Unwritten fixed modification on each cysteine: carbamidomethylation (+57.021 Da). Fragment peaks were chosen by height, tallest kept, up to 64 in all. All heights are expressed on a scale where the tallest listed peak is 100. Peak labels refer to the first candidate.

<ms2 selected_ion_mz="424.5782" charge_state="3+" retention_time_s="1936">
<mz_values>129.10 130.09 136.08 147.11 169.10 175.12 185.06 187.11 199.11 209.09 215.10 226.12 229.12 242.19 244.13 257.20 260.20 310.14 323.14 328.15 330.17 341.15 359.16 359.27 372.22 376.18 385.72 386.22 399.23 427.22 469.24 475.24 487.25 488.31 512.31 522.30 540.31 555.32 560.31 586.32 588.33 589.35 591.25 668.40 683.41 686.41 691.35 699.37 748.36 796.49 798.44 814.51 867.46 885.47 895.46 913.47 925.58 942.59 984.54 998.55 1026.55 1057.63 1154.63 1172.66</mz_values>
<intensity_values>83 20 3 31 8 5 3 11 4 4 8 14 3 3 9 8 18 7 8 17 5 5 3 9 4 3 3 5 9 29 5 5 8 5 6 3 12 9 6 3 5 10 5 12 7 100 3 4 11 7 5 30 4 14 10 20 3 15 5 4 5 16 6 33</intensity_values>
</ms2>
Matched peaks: y1 +K = 147.11, y2 +L = 260.20, y3 +V = 359.27, y4 +E = 488.31, y5 +T = 589.35, y6 +P = 686.41, y7 +K = 814.51, y8 +K = 942.59, y9 +D = 1057.63, y10 +D = 1172.66, b2 +VD = 215.10, b5 +DKK = 586.32, b8 +PTE = 913.47, y1-H2O = 129.10, y1-NH3 = 130.09, y2-H2O = 242.19, y6-H2O = 668.40, y7-H2O = 796.49, y8-NH3 = 925.58, y10-H2O = 1154.63, b8-H2O = 895.46, a2 = 187.11, a8 = 885.47, internal PT = 199.11, internal EV = 229.12, internal DK = 244.13, internal KK = 257.20, internal PTE-H2O = 310.14, internal PTE = 328.15, internal TEV = 330.17, internal DDK = 359.16, internal DKK = 372.22, internal PTEV = 427.22, internal DDKK = 487.25, internal PTEVL = 540.31
First choice: VDDKKPTEVLK (almost certain)
Mods: none; Chemical formula: C56H98N14O19; Share of listed intensity explained: 78%; Cleavages seen: 10 of 10; Precursor neutral mass: 1270.713 Da

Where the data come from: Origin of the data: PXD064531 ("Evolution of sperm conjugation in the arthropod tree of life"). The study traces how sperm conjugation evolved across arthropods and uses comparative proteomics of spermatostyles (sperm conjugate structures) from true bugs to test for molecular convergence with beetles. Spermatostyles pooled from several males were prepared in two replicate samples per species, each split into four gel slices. The digestion used trypsin. These spectra were measured on Orbitrap Fusion Lumos.